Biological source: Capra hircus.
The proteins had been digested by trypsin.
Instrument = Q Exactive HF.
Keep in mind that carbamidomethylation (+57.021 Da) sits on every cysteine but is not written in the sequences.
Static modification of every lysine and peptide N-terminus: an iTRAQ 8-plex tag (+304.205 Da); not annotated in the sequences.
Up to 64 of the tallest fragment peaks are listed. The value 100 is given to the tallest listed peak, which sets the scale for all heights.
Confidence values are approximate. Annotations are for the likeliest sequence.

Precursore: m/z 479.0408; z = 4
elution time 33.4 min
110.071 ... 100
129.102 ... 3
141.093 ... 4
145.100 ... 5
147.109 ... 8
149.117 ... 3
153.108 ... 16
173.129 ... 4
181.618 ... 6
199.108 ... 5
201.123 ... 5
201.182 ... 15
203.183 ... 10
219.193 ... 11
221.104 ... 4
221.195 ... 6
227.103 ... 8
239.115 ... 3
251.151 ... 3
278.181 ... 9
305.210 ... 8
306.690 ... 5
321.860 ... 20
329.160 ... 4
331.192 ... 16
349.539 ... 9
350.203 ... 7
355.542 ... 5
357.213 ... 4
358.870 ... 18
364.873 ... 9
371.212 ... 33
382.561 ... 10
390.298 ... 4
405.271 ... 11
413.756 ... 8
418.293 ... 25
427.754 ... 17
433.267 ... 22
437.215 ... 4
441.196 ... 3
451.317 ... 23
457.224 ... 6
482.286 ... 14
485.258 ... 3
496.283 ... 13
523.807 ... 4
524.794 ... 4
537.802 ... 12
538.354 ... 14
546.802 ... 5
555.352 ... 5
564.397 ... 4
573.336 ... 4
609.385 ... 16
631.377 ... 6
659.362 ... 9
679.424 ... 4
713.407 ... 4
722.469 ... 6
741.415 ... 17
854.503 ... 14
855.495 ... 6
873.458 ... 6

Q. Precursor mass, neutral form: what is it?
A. It is 1912.134 Da, since (m/z − 1.00728) × 4 gives that value.

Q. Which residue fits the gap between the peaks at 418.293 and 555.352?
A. The distance between the peaks is 137.059, which fits the residue mass of histidine (H), 137.059.

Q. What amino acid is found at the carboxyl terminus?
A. Lysine, i.e. K.

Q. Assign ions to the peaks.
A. 451.32 (y1 +K); 538.35 (y2 +S); 609.39 (y3 +A); 722.47 (y4 +I); 418.29 (b1 +L); 555.35 (b2 +H); 278.18 (b2^2); 306.69 (b3^2 +G); 741.42 (b4 +E); 371.21 (b4^2); 854.50 (b5 +I); 427.75 (b5^2); 496.28 (b6^2 +H); 331.19 (b6^3); 546.80 (b7^2 +T); 364.87 (b7^3); 537.80 (b7-H2O^2); 390.30 (a1); 173.13 (internal-TV-CO); 201.12 (internal-TV); 221.10 (internal-HT-H2O); 239.12 (internal-HT); 251.15 (internal-IH); 437.22 (internal-HGEI); 110.07 (Imm-H); 305.21 (whole tag)

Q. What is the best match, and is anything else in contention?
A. LHGEIHTVIASK
Confidence in the match: 0.99
Not ruled out: none found

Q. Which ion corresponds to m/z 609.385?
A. m/z 609.385 is labelled y3, which refers to the last 3 residues (ASK), charge 1+.

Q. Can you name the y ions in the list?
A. y1, y2, y3 and y4.

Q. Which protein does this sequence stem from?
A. Propionyl-CoA carboxylase alpha chain, mitochondrial (A0A8C2QZG2), residues 587 to 598; the same sequence is also encoded elsewhere (other genes: 3).